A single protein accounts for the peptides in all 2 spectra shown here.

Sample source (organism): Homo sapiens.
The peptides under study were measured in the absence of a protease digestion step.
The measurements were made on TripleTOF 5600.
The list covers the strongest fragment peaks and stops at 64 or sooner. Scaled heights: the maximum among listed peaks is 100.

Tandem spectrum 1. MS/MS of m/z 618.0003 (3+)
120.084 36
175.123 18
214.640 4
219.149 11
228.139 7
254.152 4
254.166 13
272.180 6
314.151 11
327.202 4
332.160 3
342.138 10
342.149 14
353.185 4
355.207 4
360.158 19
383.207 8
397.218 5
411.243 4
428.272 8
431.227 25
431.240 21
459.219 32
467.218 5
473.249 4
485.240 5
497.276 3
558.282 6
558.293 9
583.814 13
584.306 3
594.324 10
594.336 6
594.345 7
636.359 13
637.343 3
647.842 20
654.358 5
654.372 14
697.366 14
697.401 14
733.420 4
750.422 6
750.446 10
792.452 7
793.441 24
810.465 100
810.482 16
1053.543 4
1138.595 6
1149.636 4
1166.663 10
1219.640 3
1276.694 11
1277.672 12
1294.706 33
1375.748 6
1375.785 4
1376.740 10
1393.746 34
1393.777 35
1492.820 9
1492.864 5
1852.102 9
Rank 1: [Gln->pyro-Glu]-QTFVVQLQDPREPRR - 99%
Annotation: y6 (810.465), y11 (1393.777), y10 (1294.706), b4 (459.219), a4 (431.227), y6-NH3 (793.441), y10^2+ (647.842), b3 (360.158), b3-H2O (342.149), y9^2+ (583.814), internal PREPR (636.359), b11-H2O (1277.672), y10-H2O (1276.694), y11-NH3 (1376.740), y12 (1492.820), b5 (558.293), y3 (428.272), y6-H2O (792.452), y11-H2O (1375.748), y6-NH3^2+ (397.218), y3^2+ (214.640), y8 (1053.543), y3-NH3 (411.243), internal VVQ (327.202), a3 (332.160)

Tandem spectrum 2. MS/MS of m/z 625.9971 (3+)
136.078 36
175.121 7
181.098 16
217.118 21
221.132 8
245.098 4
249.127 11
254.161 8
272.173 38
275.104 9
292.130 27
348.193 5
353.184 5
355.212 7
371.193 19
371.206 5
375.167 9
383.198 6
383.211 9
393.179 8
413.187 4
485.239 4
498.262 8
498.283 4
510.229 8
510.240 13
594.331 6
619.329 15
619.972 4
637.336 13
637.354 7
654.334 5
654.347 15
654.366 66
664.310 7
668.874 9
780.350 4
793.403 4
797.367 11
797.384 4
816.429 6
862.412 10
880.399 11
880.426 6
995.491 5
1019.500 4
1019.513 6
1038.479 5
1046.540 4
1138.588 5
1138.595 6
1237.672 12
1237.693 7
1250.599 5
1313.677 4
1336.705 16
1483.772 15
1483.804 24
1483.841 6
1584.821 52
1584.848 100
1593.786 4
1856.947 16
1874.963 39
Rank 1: YQTFVVQLQDPREPR - 99%
Annotation: y13 (1584.848), y5 (654.366), y2 (272.173), imm. Y (136.078), b2 (292.130), y12 (1483.804), y10^2+ (619.329), y5-NH3 (637.336), y10 (1237.672), b2-NH3 (275.104), b3-H2O (375.167), y11^2+ (668.874), b3 (393.179), y2-H2O (254.161), y1 (175.121), y9 (1138.595), y7-NH3 (880.426), y3-H2O (383.198), internal TFV (348.193), internal QLQD (485.239)

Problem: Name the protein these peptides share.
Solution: Cytokine receptor common subunit gamma (IL2RG, P31785).

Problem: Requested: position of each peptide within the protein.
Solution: YQTFVVQLQDPREPR (125-139), QTFVVQLQDPREPRR (126-140).

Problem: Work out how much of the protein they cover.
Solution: 4% (16 of 369 residues).